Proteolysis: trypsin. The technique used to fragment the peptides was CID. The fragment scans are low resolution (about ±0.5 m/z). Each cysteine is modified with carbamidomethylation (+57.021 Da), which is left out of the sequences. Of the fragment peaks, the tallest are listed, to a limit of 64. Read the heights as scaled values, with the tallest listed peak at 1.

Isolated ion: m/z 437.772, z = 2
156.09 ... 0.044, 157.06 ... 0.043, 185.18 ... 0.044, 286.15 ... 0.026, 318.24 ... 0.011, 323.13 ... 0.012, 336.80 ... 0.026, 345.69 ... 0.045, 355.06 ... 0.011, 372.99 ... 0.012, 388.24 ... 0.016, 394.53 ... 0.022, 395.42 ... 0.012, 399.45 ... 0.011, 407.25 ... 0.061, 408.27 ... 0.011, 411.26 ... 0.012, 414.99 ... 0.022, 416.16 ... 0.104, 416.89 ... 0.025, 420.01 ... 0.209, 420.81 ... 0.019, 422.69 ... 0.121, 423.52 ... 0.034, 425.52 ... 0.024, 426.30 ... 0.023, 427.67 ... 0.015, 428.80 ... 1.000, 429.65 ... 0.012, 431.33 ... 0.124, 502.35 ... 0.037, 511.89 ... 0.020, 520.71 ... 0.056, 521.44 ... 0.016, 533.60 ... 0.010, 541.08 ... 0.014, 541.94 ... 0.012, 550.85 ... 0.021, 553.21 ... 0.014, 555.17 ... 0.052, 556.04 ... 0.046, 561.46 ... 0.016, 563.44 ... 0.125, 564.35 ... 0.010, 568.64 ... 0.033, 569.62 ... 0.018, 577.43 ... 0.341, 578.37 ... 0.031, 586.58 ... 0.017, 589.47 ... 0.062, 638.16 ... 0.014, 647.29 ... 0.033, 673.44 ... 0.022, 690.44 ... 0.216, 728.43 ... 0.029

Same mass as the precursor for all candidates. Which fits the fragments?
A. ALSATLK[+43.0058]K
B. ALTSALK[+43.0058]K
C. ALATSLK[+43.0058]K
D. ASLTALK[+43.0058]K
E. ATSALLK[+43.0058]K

Which one? B, ALTSALK[+43.0058]K. Matches among the b and y ions: 6 for A, 10 for B, 6 for C, 5 for D and 3 for E.

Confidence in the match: 90%
Fragment assignments:
precursor-H2O++ 428.80
y6+ 690.44
y3+ 431.33
y5+ 589.47
y6++ 345.69
b2+ 185.18
y4+ 502.35
b7+ 728.43
b3+ 286.15
y6-NH3+ 673.44